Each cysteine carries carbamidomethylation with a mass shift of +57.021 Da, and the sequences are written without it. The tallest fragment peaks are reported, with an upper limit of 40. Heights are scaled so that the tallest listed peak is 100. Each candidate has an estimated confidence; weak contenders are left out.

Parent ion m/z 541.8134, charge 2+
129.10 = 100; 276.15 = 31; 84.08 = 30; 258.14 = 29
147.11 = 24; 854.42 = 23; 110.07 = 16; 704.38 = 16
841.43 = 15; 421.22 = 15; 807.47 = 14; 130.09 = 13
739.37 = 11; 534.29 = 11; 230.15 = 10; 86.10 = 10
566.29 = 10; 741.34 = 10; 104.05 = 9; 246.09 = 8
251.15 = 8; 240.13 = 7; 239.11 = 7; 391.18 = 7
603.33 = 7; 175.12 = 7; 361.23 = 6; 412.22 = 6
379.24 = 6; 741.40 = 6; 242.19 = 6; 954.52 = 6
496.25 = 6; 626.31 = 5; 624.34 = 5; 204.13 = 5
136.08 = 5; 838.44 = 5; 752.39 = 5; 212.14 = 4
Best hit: KLHTLVDEK (confidence 99%)
PTMs: none | Elemental formula: C48H83N13O15 | Calculated monoisotopic mass: 1081.6132 Da | Mass error: -0.8 ppm | Explained intensity: 71% | Bond coverage: 7 of 8 | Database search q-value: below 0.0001 | Neutral mass: 1081.612 Da
Peak identities: 84.08 -> immonium K-17; 86.10 -> immonium L/I; 110.07 -> immonium H; 129.10 -> y1-18; 130.09 -> y1-17; 147.11 -> y1; 239.11 -> int HT; 242.19 -> b2; 251.15 -> int LH; 258.14 -> y2-18; 276.15 -> y2; 361.23 -> b3-18; 379.24 -> b3; 391.18 -> y3; 412.22 -> y7-18^2; 421.22 -> y7^2; 603.33 -> y5; 704.38 -> y6; 807.47 -> b7; 841.43 -> y7; 954.52 -> y8

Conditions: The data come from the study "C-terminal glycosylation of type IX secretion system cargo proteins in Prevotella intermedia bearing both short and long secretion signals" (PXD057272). Organism(s): Prevotella intermedia ATCC 25611 = DSM 20706. The sample: strain: ATCC 25611; medium: brain-heart infusion and tryptic soy broth with hemin, vitamin K and cysteine; time: 24 h growth. Digestion enzyme: trypsin. What were the spectra measured on? Orbitrap Fusion Lumos.